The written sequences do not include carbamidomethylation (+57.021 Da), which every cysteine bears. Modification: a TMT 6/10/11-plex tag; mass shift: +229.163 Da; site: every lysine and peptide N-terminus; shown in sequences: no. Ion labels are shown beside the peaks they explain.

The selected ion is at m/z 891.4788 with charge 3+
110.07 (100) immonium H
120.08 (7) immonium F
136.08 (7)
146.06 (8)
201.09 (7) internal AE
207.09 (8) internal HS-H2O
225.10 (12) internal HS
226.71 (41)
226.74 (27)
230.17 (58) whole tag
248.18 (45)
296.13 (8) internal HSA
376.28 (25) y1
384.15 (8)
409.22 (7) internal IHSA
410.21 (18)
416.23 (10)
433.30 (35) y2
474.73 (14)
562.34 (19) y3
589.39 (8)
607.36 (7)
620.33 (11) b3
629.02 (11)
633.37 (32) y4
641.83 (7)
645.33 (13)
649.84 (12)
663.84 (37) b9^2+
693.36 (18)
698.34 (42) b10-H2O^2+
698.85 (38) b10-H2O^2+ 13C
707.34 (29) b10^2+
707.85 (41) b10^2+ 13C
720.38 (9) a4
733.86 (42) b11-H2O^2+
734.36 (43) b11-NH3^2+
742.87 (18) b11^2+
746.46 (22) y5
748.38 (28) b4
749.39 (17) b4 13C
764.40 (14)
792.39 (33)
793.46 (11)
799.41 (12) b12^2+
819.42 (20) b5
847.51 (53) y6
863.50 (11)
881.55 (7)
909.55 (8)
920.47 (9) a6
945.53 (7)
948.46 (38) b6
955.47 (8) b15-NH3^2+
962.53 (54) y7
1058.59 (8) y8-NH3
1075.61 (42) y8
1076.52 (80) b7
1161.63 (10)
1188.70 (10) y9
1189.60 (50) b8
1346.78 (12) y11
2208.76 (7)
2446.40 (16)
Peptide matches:
1. FNEQAEQIHSAIIN(deam)TIAEGK 99%
Mass error: -2.9 ppm
Intensity explained: 74%
Bond coverage: 17 of 19
Observed mass: 2671.415 Da
Stretches of unproven order: F1-E3

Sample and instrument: Source species: Arabidopsis thaliana. Experimental condition: material: whole seedlings. Digested with trypsin. Mass spectrometer: Q Exactive. Fragmentation method: HCD.